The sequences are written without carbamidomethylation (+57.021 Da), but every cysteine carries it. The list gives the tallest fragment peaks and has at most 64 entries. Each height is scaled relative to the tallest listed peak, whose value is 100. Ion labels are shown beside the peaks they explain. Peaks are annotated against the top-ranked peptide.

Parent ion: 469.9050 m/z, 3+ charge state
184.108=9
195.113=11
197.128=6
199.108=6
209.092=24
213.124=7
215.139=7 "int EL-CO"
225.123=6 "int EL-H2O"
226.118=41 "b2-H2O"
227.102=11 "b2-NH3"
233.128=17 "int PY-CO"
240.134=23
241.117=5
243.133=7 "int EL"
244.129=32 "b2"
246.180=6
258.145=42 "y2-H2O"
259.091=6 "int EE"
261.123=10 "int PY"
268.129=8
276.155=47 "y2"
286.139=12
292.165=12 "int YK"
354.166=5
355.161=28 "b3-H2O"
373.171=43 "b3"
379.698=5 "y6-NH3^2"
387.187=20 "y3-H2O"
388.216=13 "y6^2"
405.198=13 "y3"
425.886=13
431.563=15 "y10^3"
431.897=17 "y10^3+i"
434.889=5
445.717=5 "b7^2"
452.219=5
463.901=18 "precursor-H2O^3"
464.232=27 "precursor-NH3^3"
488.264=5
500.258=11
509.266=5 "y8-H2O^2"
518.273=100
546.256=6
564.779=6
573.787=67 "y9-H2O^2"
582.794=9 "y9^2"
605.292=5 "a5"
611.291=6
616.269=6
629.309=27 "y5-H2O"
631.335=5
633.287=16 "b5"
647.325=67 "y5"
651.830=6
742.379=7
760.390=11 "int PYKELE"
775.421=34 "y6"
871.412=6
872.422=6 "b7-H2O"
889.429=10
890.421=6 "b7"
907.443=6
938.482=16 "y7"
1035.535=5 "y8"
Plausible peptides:
  DKEPYKELEEK (near certain, 99%)
PTMs: none; Chemical formula: C62H98N14O23; Mass error: +0.2 ppm; Share of listed intensity explained: 69%; Protein: Glutamate-1-semialdehyde 2,1-aminomutase (hemL, O66998); Measured neutral mass: 1406.693 Da; Stretches of unproven order: E10-K11

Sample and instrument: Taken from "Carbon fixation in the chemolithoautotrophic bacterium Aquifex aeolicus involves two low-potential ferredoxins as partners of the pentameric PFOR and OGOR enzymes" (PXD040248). Derived from Aquifex aeolicus. Recorded for this sample: strain: VF5; material: cells; medium: SME mineral medium with thiosulfate under H2/CO2; time: late exponential phase; extract: total protein extract (5% SDS), S-Trap digestion. The protease used was trypsin. Recorded with HCD fragmentation (instrument: Q Exactive).